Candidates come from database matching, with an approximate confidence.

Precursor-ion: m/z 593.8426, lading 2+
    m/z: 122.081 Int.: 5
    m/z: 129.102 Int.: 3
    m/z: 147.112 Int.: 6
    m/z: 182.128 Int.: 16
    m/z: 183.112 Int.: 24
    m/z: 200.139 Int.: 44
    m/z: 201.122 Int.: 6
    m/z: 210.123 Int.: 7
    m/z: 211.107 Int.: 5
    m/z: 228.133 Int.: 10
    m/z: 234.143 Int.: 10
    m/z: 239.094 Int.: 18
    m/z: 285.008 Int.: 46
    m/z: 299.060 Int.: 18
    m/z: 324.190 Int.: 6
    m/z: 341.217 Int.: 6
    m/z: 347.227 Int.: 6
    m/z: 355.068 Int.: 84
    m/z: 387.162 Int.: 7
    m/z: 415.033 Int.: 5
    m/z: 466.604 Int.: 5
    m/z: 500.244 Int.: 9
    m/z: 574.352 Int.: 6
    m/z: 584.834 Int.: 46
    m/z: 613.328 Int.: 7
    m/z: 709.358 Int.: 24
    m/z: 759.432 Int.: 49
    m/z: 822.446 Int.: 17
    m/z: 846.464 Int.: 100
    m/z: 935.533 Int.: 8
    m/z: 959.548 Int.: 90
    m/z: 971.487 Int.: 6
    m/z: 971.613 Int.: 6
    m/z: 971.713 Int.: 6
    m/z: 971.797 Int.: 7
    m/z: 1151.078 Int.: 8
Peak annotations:
y1: 147.11
y2: 234.14
y3: 347.23
y5: 574.35
y7: 759.43
y8: 846.46
y9: 959.55
b2: 228.13
b3: 341.22
b6: 613.33
y1-H2O: 129.10
b2-H2O: 210.12
b2-NH3: 211.11
b3-NH3: 324.19
b7-H2O: 709.36
b8-H2O: 822.45
b9-H2O: 935.53
a2: 200.14
p-H2O(2+): 584.83
internal-LS-H2O: 183.11
internal-LS: 201.12
internal-SGQN: 387.16
Best candidate: QVLSGQNLLSK
Est. probability: 99%
Formula: C51H91N15O17 | Monoisotopic mass: 1185.6717 Da | Share of listed intensity explained: 67% | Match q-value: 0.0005 | From protein: Kinase, CAMKK (SS50377_12438, V6LS16) | Protein's organism: Spironucleus salmonicida

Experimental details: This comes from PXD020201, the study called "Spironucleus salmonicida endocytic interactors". Organism(s): Spironucleus salmonicida. The sample: extract: native anti-HA co-immunoprecipitation eluate. Peptides were generated by digestion with trypsin. The mass spectrometer used for acquisition was Orbitrap Fusion Lumos.